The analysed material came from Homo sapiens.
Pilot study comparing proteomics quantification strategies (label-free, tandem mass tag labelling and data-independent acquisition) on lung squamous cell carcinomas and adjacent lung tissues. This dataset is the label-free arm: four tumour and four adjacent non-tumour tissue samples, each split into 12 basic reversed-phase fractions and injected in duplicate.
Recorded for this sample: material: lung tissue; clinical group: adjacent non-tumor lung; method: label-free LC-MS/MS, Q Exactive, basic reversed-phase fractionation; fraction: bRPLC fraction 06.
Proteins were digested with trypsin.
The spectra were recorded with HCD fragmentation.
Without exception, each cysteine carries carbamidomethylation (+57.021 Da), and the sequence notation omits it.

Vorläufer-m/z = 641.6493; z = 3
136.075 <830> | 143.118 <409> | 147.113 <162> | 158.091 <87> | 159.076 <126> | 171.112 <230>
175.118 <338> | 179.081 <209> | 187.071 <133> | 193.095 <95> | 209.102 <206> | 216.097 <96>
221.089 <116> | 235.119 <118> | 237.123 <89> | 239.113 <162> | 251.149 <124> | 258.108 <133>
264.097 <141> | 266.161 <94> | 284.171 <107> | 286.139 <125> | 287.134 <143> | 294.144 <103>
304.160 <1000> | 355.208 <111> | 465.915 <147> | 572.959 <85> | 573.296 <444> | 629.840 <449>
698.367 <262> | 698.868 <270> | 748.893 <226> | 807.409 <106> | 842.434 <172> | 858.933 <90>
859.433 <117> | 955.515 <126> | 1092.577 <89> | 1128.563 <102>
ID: (+43.01)-YGYTHLSAGELLRDER, very high, 99%
Molecular formula: C83H127N25O28 | Precursor error: -1.1 ppm | Explained intensity: 71% | Backbone bonds with an ion: 8 of 15 | Protein match: UMP-CMP kinase (CMPK1, P30085) | Organism: Homo sapiens | Residues the ladder does not order: S7-D14
Assigned peaks: [(136.075, "immonium Y"), (158.091, "y1-NH3"), (159.076, "internal-SA"), (175.118, "y1"), (179.081, "a1"), (187.071, "internal-GE"), (193.095, "internal-GY-CO"), (216.097, "internal-SAG"), (221.089, "internal-GY"), (239.113, "internal-TH"), (251.149, "internal-HL"), (258.108, "internal-AGE"), (264.097, "b2"), (287.134, "y2-NH3"), (304.160, "y2"), (572.959, "y15+++"), (573.296, "y10++"), (629.840, "y11++"), (698.367, "y12++"), (698.868, "y12++ 13C"), (748.893, "y13++"), (858.933, "y15++"), (859.433, "y15++ 13C"), (1128.563, "y10-NH3")]